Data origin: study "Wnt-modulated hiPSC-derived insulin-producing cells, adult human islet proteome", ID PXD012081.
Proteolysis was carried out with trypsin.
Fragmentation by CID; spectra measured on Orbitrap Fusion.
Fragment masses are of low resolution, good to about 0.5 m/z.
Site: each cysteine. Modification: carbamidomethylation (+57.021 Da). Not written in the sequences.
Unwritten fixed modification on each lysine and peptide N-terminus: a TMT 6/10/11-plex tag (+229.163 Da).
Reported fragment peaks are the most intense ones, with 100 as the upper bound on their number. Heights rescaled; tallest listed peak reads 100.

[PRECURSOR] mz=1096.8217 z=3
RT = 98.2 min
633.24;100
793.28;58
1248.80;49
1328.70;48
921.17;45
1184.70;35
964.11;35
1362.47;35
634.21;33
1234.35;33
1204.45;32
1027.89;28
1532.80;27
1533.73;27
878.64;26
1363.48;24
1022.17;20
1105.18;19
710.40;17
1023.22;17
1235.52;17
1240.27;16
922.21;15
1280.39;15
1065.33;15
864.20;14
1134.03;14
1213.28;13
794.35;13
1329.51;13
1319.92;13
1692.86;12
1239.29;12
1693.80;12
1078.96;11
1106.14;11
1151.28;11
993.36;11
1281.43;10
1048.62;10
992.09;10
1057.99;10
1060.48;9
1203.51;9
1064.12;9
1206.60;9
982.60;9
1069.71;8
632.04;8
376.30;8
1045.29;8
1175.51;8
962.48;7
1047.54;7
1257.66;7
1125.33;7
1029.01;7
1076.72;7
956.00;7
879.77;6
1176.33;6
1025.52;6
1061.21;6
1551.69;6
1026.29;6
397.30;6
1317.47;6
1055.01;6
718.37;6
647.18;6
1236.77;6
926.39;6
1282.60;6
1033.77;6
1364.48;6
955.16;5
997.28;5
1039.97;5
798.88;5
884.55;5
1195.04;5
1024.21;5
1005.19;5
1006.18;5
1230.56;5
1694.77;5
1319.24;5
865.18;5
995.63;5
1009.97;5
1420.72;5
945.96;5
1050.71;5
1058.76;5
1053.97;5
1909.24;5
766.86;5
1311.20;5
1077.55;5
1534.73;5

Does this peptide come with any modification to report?
No, nothing to report.

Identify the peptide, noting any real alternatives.
GTSGDACNLEQGLCGCVEETGACPCK
Probability: 99%

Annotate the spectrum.
376.30	y1
633.24	y3
793.28	y4
864.20	y5
921.17	y6
1022.17	y7
1151.28	y8
1280.39	y9
798.88	y12^2+
878.64	y13^2+
964.11	y15^2+
1027.89	y16^2+
647.18	b5
718.37	b6
992.09	b8
1105.18	b9
1234.35	b10
1362.47	b11
710.40	b12^2+
1532.80	b13
766.86	b13^2+
1069.71	b18^2+
1134.03	b19^2+
1184.70	b20^2+
1213.28	b21^2+
1248.80	b22^2+
1328.70	b23^2+
1060.48	b18-18^2+
1175.51	b20-18^2+
1239.29	b22-18^2+
1204.45	b21-18^2+ or b21-17^2+
634.21	y3 isotope
794.35	y4 isotope
865.18	y5 isotope
922.21	y6 isotope
1106.14	b9 isotope
1235.52	b10 isotope
1281.43	y9 isotope
1363.48	b11 isotope
1533.73	b13 isotope

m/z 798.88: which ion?
Peak m/z 798.88 -> y12^2+: the last 12 residues (GCVEETGACPCK), charge 2+.

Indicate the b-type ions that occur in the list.
b5, b6, b8, b9, b10, b11, b12, b13, b18, b19, b20, b21, b22 and b23.

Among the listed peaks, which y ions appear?
y1, y3, y4, y5, y6, y7, y8, y9, y12, y13, y15 and y16.